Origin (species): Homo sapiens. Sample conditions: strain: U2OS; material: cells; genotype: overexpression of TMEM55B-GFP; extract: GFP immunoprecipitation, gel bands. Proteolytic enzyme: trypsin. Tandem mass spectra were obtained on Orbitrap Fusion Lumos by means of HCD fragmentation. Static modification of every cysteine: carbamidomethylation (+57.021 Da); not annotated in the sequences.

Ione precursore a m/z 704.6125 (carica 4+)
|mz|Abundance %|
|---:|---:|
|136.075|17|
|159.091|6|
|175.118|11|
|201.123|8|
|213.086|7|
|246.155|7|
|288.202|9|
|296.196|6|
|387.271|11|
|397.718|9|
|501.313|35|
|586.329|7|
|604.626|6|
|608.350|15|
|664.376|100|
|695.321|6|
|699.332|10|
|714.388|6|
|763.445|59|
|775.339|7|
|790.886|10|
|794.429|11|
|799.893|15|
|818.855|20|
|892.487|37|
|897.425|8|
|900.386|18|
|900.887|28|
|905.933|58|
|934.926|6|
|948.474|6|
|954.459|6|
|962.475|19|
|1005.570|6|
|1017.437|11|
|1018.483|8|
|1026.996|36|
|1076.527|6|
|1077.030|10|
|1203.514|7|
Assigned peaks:
175.118	y1 +R
288.202	y2 +I
387.271	y3 +V
501.313	y4 +N
664.376	y5 +Y
763.445	y6 +V
892.487	y7 +E
1005.570	y8 +L
608.350	b5
794.429	b6 +W
397.718	b6^2
799.893	b14^2
905.933	b16^2 +PD
962.475	b17^2 +L
1026.996	b18^2 +E
1076.527	b19^2 +V
954.459	y17-NH3^2
790.886	b14-H2O^2
897.425	b16-NH3^2
1018.483	b18-NH3^2
213.086	int(PD)
136.075	Imm-Y
159.091	Imm-W
1077.030	b19^2+i
Peptide: KQHTIWPSPHQGNSPDLEVYNVIR
Confidence: 0.90
Elemental formula: C126H191N37O37
Backbone bonds with an ion: 11 of 23
Source protein: Layilin (LAYN, Q6UX15)